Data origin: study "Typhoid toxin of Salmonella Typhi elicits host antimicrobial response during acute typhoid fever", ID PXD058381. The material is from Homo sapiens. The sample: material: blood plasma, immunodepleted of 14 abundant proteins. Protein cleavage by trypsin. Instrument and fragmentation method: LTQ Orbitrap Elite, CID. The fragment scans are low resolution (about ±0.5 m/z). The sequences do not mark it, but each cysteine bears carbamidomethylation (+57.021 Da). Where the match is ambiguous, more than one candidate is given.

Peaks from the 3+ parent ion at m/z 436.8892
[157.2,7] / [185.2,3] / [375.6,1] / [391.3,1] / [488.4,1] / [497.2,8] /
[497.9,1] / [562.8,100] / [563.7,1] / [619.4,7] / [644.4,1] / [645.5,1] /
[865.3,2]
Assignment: SPAGASGHRAGAGGR
Estimated probability: 0.90
Molecular formula: C51H85N23O18
Calculated monoisotopic mass: 1307.6443 Da
Precursor error: +1.1 ppm
Bonds covered: 3 of 14
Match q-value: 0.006
From protein: Intracellular hyaluronan-binding protein 4 (HABP4, Q5JVS0)
Residues: 74-88
Species: Homo sapiens
Measured neutral mass: 1307.646 Da
Fragment assignments:
185.2: b(2)
488.4: y(6)
562.8: y(13)++
644.4: y(7)